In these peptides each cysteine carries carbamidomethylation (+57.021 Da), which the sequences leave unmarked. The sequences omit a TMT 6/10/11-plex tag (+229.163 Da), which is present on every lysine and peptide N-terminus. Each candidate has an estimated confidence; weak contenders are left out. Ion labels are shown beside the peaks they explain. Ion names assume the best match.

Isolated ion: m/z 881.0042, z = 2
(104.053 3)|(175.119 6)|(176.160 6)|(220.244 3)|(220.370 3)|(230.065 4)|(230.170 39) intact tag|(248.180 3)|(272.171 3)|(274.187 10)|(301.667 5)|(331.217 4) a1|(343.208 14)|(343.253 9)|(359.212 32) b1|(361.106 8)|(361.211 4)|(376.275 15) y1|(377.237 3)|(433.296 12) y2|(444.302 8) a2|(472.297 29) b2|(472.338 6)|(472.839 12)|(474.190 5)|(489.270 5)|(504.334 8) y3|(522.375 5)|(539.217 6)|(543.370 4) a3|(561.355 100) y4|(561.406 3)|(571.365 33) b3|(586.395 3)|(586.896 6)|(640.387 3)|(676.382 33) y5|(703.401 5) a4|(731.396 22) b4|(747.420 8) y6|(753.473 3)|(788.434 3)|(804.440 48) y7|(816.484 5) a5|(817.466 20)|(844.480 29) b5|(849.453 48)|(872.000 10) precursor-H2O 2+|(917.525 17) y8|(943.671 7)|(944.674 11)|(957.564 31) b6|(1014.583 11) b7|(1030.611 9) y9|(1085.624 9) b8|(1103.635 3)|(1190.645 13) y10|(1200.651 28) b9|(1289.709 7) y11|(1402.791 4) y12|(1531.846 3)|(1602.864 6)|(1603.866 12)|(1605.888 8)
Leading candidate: EIVCLIGAN(deam)GAGK 0.99
Theoretical neutral mass: 1759.9908 Da
Error: +1.7 ppm
Cleavages seen: 12 of 12
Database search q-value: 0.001
Source protein: ABC transporter ATP-binding protein (DQK91_13005, A0A6P1ZEP0)
Protein positions: 28-40
Organism: Oceanidesulfovibrio marinus
Neutral mass: 1759.994 Da
Residues whose order the peaks leave open: none

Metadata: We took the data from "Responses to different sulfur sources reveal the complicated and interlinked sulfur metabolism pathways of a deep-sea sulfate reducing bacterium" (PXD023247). Origin (species): Oceanidesulfovibrio marinus. The protein sample was treated with trypsin for digestion. These are HCD spectra acquired on Q Exactive Plus.